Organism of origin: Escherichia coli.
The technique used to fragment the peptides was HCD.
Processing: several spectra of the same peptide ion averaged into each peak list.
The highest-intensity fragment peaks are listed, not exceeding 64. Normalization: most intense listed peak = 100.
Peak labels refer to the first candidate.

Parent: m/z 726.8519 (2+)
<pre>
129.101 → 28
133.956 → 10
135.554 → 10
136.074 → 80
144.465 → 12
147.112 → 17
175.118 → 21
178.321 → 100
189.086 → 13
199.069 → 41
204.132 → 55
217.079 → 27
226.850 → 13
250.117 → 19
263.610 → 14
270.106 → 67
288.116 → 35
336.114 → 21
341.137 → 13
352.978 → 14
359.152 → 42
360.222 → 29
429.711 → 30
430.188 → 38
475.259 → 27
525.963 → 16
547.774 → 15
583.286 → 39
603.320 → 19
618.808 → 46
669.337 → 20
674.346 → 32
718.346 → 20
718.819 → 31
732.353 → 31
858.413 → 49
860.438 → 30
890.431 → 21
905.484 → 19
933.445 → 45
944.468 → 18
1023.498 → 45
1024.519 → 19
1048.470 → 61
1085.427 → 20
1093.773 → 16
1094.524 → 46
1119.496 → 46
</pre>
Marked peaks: 147.112 = y1 | 204.132 = y2 | 360.222 = y4 | 732.353 = y7 | 860.438 = y8 | 1023.498 = y9 | 1094.524 = y10 | 547.774 = y10²⁺ | 583.286 = y11²⁺ | 618.808 = y12²⁺ | 669.337 = y13²⁺ | 217.079 = b2 | 288.116 = b3 | 359.152 = b4 | 430.188 = b5 | 129.101 = y1-H2O | 199.069 = b2-H2O | 270.106 = b3-H2O | 341.137 = b4-H2O | 189.086 = a2 | 136.074 = immonium Y
Peptide: DTAAAYKNEEGVGK (prob. 0.99)
PTMs: none | Molecular formula: C61H97N17O24